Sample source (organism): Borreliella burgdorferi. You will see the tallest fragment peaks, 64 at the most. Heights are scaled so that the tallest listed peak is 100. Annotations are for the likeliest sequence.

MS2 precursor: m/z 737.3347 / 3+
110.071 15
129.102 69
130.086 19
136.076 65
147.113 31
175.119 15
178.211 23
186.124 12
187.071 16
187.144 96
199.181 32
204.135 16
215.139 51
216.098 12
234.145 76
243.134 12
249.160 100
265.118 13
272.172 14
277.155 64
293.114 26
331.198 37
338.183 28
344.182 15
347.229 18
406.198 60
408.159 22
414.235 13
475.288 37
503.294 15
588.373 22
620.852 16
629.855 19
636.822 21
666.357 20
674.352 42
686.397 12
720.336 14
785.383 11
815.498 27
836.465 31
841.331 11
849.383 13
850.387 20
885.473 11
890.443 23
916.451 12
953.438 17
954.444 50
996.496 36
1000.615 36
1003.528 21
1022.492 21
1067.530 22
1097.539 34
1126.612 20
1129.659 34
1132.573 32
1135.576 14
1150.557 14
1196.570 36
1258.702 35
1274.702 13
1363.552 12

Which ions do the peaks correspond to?
234.145,y2
129.102,y1-H2O
136.076,Y immonium
475.288,y5
1000.615,y10
1258.702,y12
1129.659,y11
147.113,y1
815.498,y8
588.373,y6
130.086,y1-NH3
629.855,y12 2+
347.229,y3
620.852,y12-H2O 2+
686.397,y13 2+

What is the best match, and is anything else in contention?
[+42.0106]-DY[+79.9663]EKT[+79.9663]LEEGKNIIGAISK - 0.90

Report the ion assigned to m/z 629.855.
Peak at m/z 629.855, assigned y12 2+: the last 12 residues (EEGKNIIGAISK), charge 2+.

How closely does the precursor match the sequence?
The calculated m/z is 737.3392, so the error is -6.1 ppm.

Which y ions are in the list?
y1, y2, y3, y5, y6, y8, y10, y11, y12 and y13.